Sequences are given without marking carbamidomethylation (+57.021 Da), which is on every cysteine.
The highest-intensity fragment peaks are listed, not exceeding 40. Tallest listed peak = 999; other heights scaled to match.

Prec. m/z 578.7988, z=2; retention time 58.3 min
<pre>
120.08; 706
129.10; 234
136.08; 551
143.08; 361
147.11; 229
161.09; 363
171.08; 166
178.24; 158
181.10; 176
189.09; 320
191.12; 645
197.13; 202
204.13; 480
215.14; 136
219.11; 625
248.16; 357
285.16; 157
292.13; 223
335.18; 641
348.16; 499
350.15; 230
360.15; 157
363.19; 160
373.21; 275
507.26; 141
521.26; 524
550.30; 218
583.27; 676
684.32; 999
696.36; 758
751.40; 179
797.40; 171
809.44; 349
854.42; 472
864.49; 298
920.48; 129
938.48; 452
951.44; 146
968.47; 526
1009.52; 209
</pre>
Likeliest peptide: FAEIIGYDTK - 0.99
PTMs: none
Formula: C54H81N11O17
Mass error: +1.6 ppm
Peak labels: 120.08: imm. F | 129.10: y1-H2O+ | 136.08: imm. Y | 147.11: y1+ | 191.12: a2+ | 219.11: b2+ | 248.16: y2+ | 348.16: b3+ | 363.19: y3+ | 583.27: y5+ | 696.36: y6+ | 809.44: y7+ | 920.48: y8-H2O+ | 938.48: y8+ | 1009.52: y9+

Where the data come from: Organism(s): Moorella thermoacetica ATCC 39073. Digestion: trypsin. The instrument was Orbitrap Fusion Lumos, and the fragmentation method was HCD.